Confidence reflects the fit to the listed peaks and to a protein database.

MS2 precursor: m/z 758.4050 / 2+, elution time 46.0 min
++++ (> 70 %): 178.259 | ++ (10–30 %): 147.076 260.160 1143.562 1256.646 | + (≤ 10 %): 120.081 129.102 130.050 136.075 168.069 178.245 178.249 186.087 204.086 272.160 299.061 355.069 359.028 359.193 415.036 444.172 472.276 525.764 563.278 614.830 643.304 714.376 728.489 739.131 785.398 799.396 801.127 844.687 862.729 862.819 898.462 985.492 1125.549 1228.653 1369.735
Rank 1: GQEEKAGVVSTGLIQ
Confidence: 99%
Modified residues: none
Monoisotopic mass: 1514.7940 Da
Share of listed intensity explained: 38%
Bond coverage: 9 of 14
Neutral mass: 1514.795 Da
What each peak is: y2 (260.160), y1 (147.076), b13 (1256.646), b12 (1143.562), b9 (898.462), b8 (799.396), y1-NH3 (130.050), b12-H2O++ (563.278), b14 (1369.735), b2 (186.087), a13 (1228.653), b10 (985.492), int TGL (272.160), b12-H2O (1125.549), b6 (643.304), int STGL (359.193), b4 (444.172)

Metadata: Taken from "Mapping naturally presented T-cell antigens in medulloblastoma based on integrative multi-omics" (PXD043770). The biological material was derived from Homo sapiens. Sample conditions: material: brain tumor tissue; clinical group: medulloblastoma; extract: HLA class II immunoprecipitation (Tü39 and L243). The spectra come from peptides that were not subjected to protease digestion. Instrument: Orbitrap Fusion Lumos (fragmentation by HCD).